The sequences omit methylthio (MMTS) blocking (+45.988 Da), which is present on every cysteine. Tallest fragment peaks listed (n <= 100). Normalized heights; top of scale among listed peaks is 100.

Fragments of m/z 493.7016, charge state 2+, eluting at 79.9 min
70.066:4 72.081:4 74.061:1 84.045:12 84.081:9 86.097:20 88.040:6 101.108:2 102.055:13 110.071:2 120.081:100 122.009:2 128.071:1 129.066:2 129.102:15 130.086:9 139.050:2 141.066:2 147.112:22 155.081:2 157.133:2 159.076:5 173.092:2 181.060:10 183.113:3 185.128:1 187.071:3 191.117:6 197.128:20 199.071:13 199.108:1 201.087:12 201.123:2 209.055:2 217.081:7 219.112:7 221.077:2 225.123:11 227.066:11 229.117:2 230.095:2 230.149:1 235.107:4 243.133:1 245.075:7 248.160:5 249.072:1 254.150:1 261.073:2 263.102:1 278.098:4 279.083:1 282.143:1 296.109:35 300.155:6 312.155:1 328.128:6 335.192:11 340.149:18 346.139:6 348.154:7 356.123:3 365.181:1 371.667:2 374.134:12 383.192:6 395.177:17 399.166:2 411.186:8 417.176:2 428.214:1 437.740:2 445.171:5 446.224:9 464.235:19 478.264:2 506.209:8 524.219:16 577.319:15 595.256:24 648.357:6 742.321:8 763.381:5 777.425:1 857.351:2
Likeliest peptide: EDFAEVCK (99%)
Modified residues: only the fixed ones
Elemental formula: C41H63N9O15S2
Calculated monoisotopic mass: 985.3885 Da
Bond coverage: 7 of 7
From protein: Multiple myeloma tumor-associated protein 2 (MMTAG2, Q9BU76)
Location: 97-104
Order taken from the database: none
Peak identities:
72.081	imm(V)
84.045	imm(E-H2O)
84.081	imm(K-NH3)
88.040	imm(D)
101.108	imm(K)
102.055	a1
120.081	imm(F)
129.102	y1-H2O
130.086	y1-NH3
147.112	y1
173.092	int AE-CO
191.117	int FA-CO
201.087	int AE
201.123	int EV-CO
217.081	a2
219.112	int FA
221.077	int VC-CO
227.066	b2-H2O
229.117	int EV
235.107	int DF-CO
245.075	b2
249.072	int VC
263.102	int DF
278.098	y2-H2O
279.083	y2-NH3
282.143	int AEV-H2O
296.109	y2
300.155	int AEV
348.154	int FAE
371.667	y6++
374.134	b3-H2O
395.177	y3
445.171	b4-H2O
506.209	y4-H2O
524.219	y4
595.256	y5
742.321	y6
857.351	y7

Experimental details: The sample was taken from Homo sapiens. Recorded for this sample: strain: HEK293T; material: cells (anti-FLAG immunoprecipitate); time: 48 h after transfection; extract: glycine eluate, trypsin digest. Proteolytic enzyme: trypsin. MS instrument: Q Exactive | fragmentation: HCD.